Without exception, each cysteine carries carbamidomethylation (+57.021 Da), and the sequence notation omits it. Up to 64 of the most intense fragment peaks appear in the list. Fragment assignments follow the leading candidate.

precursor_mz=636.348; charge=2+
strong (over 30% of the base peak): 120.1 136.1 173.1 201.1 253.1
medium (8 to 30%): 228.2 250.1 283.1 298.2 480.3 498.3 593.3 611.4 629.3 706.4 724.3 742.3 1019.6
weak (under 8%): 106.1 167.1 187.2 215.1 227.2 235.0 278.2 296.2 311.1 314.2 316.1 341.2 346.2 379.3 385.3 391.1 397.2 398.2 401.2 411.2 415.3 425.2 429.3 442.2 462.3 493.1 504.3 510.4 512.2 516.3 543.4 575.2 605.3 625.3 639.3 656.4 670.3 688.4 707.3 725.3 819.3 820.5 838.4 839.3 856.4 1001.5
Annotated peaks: 106.1 is y1 | 253.1 is y2 | 201.1 is b2 | 314.2 is b3 | 415.3 is b4 | 516.3 is b5 | 629.3 is b6 | 742.3 is b7 | 856.4 is b8 | 1019.6 is b9 | 235.0 is y2-H2O | 512.2 is y4-H2O | 625.3 is y5-H2O | 296.2 is b3-H2O | 397.2 is b4-H2O | 498.3 is b5-H2O | 611.4 is b6-H2O | 724.3 is b7-H2O | 838.4 is b8-H2O | 1001.5 is b9-H2O | 173.1 is a2 | 120.1 is Imm-F | 136.1 is Imm-Y | 725.3 is b7-H2O M+1
Assignment: TVITTLLNYFS [0.99]
Monoisotopic mass: 1270.6809 Da; Intensity explained: 67%; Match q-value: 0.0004; Neutral mass: 1270.681 Da; Order not shown by the fragments: T1-V2

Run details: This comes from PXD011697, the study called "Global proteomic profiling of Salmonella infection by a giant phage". Source species: Salmonella phage SPN3US. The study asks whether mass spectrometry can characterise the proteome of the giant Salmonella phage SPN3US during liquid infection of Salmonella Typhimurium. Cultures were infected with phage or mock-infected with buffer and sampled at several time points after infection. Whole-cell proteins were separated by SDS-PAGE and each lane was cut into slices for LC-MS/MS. Experimental condition: material: cells; medium: M9CA medium with glucose. Enzymatic digestion was performed using trypsin. Which instrument? Orbitrap Fusion Lumos. Fragment tolerance: 0.5 m/z.